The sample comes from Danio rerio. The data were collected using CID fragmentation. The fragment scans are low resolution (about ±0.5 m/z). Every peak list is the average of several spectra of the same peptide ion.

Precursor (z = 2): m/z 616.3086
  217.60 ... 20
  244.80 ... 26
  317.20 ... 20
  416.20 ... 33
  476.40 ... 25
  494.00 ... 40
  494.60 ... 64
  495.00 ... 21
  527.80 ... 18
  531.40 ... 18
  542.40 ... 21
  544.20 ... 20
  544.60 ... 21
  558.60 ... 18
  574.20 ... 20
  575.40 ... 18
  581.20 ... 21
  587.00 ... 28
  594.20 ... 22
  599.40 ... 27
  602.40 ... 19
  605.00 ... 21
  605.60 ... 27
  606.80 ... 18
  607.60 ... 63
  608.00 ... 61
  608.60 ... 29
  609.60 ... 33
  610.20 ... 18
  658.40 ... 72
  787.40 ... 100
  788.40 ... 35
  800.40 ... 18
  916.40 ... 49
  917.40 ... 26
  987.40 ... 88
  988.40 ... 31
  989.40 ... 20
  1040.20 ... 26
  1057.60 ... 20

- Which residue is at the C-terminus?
  Residue: arginine (R).

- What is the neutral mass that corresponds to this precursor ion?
  M = (m/z − 1.00728) × 2 = 1230.603 Da.

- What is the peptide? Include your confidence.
  MLAEENQQLR - almost certain

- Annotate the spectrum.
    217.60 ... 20 [none]
  244.80 ... 26 [none]
  317.20 ... 20 [none]
  416.20 ... 33 [y3]
  476.40 ... 25 [none]
  494.00 ... 40 [none]
  494.60 ... 64 [y8^2]
  495.00 ... 21 [none]
  527.80 ... 18 [none]
  531.40 ... 18 [none]
  542.40 ... 21 [none]
  544.20 ... 20 [y4]
  544.60 ... 21 [none]
  558.60 ... 18 [none]
  574.20 ... 20 [b5]
  575.40 ... 18 [none]
  581.20 ... 21 [none]
  587.00 ... 28 [none]
  594.20 ... 22 [none]
  599.40 ... 27 [none]
  602.40 ... 19 [none]
  605.00 ... 21 [none]
  605.60 ... 27 [none]
  606.80 ... 18 [none]
  607.60 ... 63 [precursor-H2O^2]
  608.00 ... 61 [none]
  608.60 ... 29 [none]
  609.60 ... 33 [none]
  610.20 ... 18 [none]
  658.40 ... 72 [y5]
  787.40 ... 100 [y6]
  788.40 ... 35 [y6+i]
  800.40 ... 18 [none]
  916.40 ... 49 [y7]
  917.40 ... 26 [y7+i]
  987.40 ... 88 [y8]
  988.40 ... 31 [y8+i]
  989.40 ... 20 [none]
  1040.20 ... 26 [none]
  1057.60 ... 20 [b9]

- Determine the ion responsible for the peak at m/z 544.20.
  Ion y4 is the peak at m/z 544.20: the last 4 residues (QQLR), charge 1+.

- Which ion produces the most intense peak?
  That peak, m/z 787.40, is y6: the last 6 residues (ENQQLR), charge 1+.